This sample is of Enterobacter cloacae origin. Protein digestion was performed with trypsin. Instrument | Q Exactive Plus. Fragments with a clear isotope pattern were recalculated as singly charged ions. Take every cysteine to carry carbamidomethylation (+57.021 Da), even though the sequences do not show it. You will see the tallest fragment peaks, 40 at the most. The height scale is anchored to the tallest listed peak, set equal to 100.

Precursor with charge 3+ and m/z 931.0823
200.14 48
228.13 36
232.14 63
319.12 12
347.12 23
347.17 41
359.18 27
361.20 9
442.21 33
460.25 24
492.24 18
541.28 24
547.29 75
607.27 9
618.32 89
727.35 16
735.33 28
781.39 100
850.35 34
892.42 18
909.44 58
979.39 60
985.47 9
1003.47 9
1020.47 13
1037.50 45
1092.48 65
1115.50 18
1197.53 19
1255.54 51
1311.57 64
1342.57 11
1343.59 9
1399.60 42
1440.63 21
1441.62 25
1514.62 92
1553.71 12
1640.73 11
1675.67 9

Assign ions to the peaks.
232.14 y2 +GR; 347.17 y3 +D; 460.25 y4 +L; 547.29 y5 +S; 618.32 y6 +A; 781.39 y7 +Y; 909.44 y8 +Q; 1037.50 y9 +Q; 1197.53 y10 +C; 1311.57 y11 +N; 1440.63 y12 +E; 1553.71 y13 +L; 1640.73 y14 +S; 228.13 b2 +NL; 359.18 b3 +M; 892.42 y8-NH3; 1020.47 y9-NH3; 442.21 b4-H2O; 541.28 b5-H2O; 727.35 b7-H2O; 200.14 a2

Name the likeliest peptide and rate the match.
NLMTVGEMSSTSLENCQQYASLDGR
Est. probability: 0.99

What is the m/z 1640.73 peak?
m/z 1640.73 is labelled y14, which refers to the last 14 residues (SLENCQQYASLDGR), charge 1+.